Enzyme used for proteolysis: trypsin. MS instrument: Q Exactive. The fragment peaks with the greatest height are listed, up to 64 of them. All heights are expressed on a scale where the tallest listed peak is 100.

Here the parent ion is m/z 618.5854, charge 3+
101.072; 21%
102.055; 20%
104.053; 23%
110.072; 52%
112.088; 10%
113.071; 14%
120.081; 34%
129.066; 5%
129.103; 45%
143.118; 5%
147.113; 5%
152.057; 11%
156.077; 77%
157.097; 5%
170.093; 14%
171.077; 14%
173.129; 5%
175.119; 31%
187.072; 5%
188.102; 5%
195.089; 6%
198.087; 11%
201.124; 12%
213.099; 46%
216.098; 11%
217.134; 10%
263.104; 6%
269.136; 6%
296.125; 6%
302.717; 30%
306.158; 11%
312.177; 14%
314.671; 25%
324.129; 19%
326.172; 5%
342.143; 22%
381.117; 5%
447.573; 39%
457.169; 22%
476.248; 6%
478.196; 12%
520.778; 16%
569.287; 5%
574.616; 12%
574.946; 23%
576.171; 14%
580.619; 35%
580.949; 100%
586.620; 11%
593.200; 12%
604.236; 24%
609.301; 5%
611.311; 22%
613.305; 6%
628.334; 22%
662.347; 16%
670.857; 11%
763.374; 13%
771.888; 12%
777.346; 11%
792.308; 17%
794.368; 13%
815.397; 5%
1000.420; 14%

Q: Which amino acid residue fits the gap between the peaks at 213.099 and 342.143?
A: Observed difference: 129.044. Matching residue: glutamate (E). Residue mass: 129.043.

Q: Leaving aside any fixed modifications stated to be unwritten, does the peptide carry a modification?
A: Yes, it has phosphorylation on T3.

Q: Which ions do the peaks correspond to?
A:
- y1, 156.077
- y2, 213.099
- y3, 342.143
- y4, 457.169
- y5, 604.236
- y7, 792.308
- b3, 381.117
- b5, 593.200
- y2-H2O, 195.089
- y3-H2O, 324.129
- b5-NH3, 576.171
- b8-H3PO4, 794.368
- a1, 101.072
- internal PDL, 326.172
- imm E, 102.055
- imm M, 104.053
- imm H, 110.072
- imm F, 120.081

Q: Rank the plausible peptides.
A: QAT[Phospho]PDLEGVAGMFDEGH
P(correct): 0.99